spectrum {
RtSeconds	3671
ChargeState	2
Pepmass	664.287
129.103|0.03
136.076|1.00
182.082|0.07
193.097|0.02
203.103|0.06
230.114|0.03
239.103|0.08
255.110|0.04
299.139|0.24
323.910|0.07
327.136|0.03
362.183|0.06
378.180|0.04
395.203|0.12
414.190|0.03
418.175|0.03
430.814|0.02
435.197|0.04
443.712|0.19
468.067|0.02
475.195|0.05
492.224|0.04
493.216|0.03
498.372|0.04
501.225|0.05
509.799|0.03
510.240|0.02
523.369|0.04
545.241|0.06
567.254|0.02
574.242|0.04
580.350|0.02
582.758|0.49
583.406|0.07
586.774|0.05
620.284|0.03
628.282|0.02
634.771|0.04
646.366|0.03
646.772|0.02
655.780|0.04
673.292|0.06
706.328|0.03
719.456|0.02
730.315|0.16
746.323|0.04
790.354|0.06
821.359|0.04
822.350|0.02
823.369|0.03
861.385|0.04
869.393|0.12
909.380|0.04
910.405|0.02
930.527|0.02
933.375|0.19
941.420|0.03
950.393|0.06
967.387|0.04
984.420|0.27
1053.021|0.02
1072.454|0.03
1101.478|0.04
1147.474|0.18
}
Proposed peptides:
1. YYDRGYDRGY (confidence 99%)
Theoretical neutral mass: 1326.5629 Da | Bond coverage: 8 of 9 | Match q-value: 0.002 | Measured neutral mass: 1326.559 Da | Order not shown by the fragments: Y6-D7
Interpreted peaks:
| m/z | ion |
|---|---|
| 136.08 | immonium Y |
| 182.08 | y_1 |
| 239.10 | y_2 |
| 299.14 | a_2 |
| 327.14 | b_2 |
| 378.18 | y_3-17 |
| 395.20 | y_3 |
| 435.20 | y_7-17^2 |
| 443.71 | y_7^2 |
| 492.22 | y_4-18 |
| 501.23 | y_8^2 |
| 545.24 | b_8^2 |
| 574.24 | y_9-17^2 |
| 582.76 | y_9^2 |
| 655.78 | precursor-17^2 |
| 673.29 | y_5 |
| 730.32 | y_6 |
| 869.39 | y_7-17 |
| 933.38 | b_7 |
| 984.42 | y_8-17 |
| 1072.45 | b_8-17 |
| 1147.47 | y_9-17 |

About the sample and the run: The biological material was derived from Homo sapiens. Sample conditions: material: peripheral blood mononuclear cells; clinical group: acute myeloid leukemia; extract: HLA-bound peptides (immunoprecipitation). Sample preparation did not include digestion with a protease. Precursor fragmentation: HCD.